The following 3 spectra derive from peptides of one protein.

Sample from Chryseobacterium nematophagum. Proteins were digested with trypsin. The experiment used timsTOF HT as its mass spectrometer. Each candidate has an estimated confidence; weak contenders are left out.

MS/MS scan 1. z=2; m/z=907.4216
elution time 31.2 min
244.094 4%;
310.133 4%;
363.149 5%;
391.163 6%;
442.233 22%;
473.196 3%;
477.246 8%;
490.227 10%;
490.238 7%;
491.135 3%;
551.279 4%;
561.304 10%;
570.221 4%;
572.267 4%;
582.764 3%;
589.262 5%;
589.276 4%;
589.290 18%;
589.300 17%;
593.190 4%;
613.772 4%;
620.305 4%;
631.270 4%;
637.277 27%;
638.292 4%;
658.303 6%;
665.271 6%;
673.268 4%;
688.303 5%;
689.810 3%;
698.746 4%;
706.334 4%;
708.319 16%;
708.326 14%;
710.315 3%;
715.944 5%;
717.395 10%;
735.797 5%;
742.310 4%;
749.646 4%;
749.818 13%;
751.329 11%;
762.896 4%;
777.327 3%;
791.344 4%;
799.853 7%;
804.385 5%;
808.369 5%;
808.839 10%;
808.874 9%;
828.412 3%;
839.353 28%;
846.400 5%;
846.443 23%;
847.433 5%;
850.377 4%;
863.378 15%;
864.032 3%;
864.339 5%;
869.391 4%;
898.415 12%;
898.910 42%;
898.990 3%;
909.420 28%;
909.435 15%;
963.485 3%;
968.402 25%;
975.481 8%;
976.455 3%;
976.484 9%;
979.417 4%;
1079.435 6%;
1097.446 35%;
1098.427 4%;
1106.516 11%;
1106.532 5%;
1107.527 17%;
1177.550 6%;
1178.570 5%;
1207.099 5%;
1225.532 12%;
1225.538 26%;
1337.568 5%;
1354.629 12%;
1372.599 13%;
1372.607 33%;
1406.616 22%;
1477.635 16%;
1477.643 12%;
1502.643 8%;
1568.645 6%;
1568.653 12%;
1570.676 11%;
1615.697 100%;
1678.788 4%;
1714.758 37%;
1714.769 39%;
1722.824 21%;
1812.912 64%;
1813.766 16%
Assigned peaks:
- internal-NE, 244.09
- internal-NEF, 391.16
- b4, 442.23
- y4, 477.25
- internal-VNEF, 490.23
- a5, 561.30
- b5-NH3, 572.27
- b10 2+, 589.28
- b5, 589.30
- y5, 637.28
- y6, 708.32
- b6, 717.40
- y12 2+, 751.33
- y7, 839.35
- b7, 846.44
- parent-H2O 2+, 898.42
- parent-NH3 2+, 898.91
- y8, 968.40
- b8, 975.48
- b8 iso1, 976.48
- y9-H2O, 1079.44
- y9, 1097.45
- b9, 1106.52
- b10, 1177.55
- y10, 1225.54
- b11, 1337.57
- y11, 1372.61
- b13, 1568.65
- y13, 1615.70
- y14, 1714.76
Proposed peptide: VVNEFKEEMAC[+57.0215]C[+57.0215]AVK, probability 99%

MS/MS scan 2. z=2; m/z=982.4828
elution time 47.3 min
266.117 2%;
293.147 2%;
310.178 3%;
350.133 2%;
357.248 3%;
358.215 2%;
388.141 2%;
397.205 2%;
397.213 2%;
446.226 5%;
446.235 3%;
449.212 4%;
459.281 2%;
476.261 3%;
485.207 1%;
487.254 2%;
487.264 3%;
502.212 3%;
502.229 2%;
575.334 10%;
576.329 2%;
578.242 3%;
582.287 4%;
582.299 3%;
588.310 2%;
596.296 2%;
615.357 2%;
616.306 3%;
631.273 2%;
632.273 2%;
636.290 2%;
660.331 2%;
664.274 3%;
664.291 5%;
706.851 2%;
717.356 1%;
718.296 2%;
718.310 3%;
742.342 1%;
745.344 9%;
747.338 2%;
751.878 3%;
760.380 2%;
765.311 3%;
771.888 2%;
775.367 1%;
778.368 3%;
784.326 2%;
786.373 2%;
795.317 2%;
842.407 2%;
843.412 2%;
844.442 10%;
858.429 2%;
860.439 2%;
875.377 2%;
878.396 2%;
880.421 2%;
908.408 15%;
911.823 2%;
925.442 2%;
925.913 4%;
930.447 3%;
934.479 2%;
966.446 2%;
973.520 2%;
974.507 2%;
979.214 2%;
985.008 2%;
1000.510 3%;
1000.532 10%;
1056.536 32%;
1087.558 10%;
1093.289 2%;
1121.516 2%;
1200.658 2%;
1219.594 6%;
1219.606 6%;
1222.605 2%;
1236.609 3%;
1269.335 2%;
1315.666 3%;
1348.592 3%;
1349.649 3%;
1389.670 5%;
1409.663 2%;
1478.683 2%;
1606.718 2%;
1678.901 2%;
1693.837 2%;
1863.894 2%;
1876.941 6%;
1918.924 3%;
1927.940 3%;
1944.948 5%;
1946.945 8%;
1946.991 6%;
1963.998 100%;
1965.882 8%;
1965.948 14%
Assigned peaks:
- y2-NH3, 293.15
- y2, 310.18
- b3, 358.22
- y3, 397.21
- b4, 487.25
- y5, 582.29
- a5, 588.31
- b5, 616.31
- b6, 745.34
- y7, 858.43
- b7, 908.41
- y9, 1056.54
- y10, 1219.59
- b12-H2O, 1478.68
- y13, 1606.72
Proposed peptide: MLLEEEYPTYLNASYK, probability 99%

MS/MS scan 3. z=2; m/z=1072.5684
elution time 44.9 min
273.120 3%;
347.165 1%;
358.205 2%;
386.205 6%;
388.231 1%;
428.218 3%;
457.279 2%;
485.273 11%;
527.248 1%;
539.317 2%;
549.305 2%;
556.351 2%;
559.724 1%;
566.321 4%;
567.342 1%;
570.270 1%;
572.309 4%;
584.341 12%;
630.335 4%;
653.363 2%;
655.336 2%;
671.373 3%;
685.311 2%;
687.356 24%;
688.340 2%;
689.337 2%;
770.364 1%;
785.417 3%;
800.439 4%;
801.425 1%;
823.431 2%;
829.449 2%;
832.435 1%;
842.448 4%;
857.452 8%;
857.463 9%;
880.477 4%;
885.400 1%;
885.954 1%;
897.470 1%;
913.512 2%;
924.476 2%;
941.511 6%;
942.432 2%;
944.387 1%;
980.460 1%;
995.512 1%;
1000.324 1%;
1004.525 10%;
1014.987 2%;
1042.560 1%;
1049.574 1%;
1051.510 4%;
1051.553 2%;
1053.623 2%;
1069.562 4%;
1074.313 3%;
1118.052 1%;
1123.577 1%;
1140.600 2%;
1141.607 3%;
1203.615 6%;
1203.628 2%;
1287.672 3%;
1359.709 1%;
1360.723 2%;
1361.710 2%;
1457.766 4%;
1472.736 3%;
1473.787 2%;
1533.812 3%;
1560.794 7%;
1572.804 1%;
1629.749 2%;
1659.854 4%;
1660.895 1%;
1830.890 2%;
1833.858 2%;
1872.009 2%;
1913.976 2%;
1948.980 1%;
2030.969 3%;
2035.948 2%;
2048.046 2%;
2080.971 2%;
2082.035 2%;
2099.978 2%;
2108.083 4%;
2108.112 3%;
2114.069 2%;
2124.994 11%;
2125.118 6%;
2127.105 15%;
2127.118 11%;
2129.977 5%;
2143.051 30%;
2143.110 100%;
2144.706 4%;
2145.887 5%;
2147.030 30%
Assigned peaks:
- b3, 273.12
- b4, 386.21
- y3, 388.23
- a5, 457.28
- b5, 485.27
- b6, 584.34
- y6, 630.34
- b7-H2O, 653.36
- b7, 671.37
- y7, 687.36
- b8, 785.42
- y8, 800.44
- b9, 842.45
- y9, 857.46
- a10, 913.51
- b10-NH3, 924.48
- b10, 941.51
- y10, 1004.53
- b11-H2O, 1051.55
- b11, 1069.56
- b12-NH3, 1123.58
- b12, 1140.60
- y12, 1203.63
- b13, 1287.67
- y14, 1359.71
- y14 iso1, 1360.72
- b15, 1457.77
- y16, 1560.79
- y17, 1659.85
- y19, 1872.01
Proposed peptide: SNAIVVSNGVQAFGIGGGQVNR, probability 99%

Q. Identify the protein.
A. Bifunctional purine biosynthesis protein PurH (purH, A0A3M7LAK7).

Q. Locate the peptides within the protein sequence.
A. MLLEEEYPTYLNASYK (189-204), VVNEFKEEMACCAVK (256-270), SNAIVVSNGVQAFGIGGGQVNR (407-428).

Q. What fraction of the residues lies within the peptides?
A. Coverage by residue: 53 of 505 (10%).